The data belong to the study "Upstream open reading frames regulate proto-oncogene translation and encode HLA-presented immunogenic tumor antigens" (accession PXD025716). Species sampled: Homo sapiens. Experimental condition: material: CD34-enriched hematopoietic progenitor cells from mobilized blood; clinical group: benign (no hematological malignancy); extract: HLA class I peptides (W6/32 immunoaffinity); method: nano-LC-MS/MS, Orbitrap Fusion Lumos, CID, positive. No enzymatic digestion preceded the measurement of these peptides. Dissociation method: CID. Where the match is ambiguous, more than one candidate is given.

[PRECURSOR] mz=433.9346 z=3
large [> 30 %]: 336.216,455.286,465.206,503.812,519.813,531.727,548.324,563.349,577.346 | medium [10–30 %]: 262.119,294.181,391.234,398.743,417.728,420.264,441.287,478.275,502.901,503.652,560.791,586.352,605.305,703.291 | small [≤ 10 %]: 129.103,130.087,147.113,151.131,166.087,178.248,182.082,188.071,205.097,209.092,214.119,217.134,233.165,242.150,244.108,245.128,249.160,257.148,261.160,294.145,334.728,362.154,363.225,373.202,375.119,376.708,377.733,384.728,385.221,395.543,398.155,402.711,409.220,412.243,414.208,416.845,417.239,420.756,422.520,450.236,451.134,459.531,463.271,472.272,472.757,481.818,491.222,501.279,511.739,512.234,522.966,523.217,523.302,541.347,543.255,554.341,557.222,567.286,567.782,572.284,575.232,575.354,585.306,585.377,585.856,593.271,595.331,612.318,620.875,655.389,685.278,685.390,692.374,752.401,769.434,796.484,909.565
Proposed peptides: {"RRAEVLALPFK": 0.99}
Elemental formula: C60H102N18O14
Error: -0.2 ppm
Share of listed intensity explained: 34%
Bond coverage: 6 of 10
Protein: Integrator complex subunit 9 (INTS9, Q9NV88)
Precursor neutral mass: 1298.782 Da
Order not shown by the fragments: R1-E4, V5-L6
Fragment assignments: b8++ at 455.286 | b10++ at 577.346 | y10-H2O++ at 563.349 | b9++ at 503.812 | b7++ at 398.743 | y3 at 391.234 | y2 at 294.181 | y1 at 147.113 | b4++ at 257.148 | b6++ at 363.225 | y5 at 575.354 | y1-H2O at 129.103 | y1-NH3 at 130.087 | b5-NH3 at 595.331 | b7 at 796.484 | b8 at 909.565